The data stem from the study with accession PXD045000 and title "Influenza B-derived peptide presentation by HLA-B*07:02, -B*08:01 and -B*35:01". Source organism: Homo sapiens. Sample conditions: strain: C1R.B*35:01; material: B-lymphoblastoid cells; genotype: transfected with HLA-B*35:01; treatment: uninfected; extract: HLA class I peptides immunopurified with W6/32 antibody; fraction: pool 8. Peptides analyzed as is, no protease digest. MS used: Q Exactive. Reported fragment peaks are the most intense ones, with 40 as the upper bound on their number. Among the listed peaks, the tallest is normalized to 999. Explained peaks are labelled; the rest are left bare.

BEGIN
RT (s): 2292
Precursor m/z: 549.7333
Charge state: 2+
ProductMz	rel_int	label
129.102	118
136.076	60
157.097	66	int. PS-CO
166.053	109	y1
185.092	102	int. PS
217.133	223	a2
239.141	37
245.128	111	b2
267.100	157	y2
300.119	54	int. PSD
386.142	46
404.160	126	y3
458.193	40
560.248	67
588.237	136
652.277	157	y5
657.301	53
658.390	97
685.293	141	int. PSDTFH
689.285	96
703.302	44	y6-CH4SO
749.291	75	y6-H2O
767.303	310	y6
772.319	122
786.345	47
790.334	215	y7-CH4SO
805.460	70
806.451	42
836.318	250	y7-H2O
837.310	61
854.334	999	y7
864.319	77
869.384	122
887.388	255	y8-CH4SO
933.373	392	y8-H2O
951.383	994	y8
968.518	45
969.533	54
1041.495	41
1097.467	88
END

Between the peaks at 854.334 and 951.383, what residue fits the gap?
The difference is 97.049, which corresponds to proline (P), residue mass 97.053.

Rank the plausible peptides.
  FPSDTFHTM[+15.9949] (prob. 99%)

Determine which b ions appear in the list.
b2.